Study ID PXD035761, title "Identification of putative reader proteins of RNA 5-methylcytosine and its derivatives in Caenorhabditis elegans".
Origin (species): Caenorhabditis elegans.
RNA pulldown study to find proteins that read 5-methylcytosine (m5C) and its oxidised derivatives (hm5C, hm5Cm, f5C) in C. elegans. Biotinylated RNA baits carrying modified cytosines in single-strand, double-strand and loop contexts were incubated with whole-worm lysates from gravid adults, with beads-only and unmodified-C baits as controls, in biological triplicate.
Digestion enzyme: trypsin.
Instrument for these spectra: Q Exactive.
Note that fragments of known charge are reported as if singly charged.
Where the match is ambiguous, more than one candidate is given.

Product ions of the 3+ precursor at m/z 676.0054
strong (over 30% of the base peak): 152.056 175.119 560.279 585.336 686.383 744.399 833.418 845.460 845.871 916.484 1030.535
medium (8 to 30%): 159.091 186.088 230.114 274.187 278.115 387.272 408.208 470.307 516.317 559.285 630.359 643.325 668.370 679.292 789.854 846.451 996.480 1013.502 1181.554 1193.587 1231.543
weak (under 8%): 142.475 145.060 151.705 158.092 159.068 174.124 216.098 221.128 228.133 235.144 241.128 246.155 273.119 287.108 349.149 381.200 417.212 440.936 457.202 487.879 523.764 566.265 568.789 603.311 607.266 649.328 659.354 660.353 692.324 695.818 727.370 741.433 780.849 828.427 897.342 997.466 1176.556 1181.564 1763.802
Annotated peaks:
175.12 → y(1)
274.19 → y(2)
387.27 → y(3)
516.32 → y(4)
630.36 → y(5)
744.40 → y(6)
916.48 → y(8)
1030.54 → y(9)
1193.59 → y(10)
470.31 → b(4)
585.34 → b(5)
686.38 → b(6)
833.42 → b(7)
417.21 → b(7)(2+)
996.48 → b(8)
1181.56 → b(10)
158.09 → y(1)-NH3
727.37 → y(6)-NH3
828.43 → y(7)-NH3
1013.50 → y(9)-NH3
1176.56 → y(10)-NH3
241.13 → b(2)-NH3
668.37 → b(6)-H2O
408.21 → b(7)-H2O(2+)
186.09 → internal-NA
216.10 → internal-TN
278.12 → internal-YN
349.15 → internal-YNA
First choice: TRIVDTM[+15.9949]YNATNNELVR, very high
Molecular formula: C84H140N26O30S | Monoisotopic mass: 2024.9949 Da | Share of listed intensity explained: 55% | Measured neutral mass: 2024.994 Da | Stretches of unproven order: T1-V4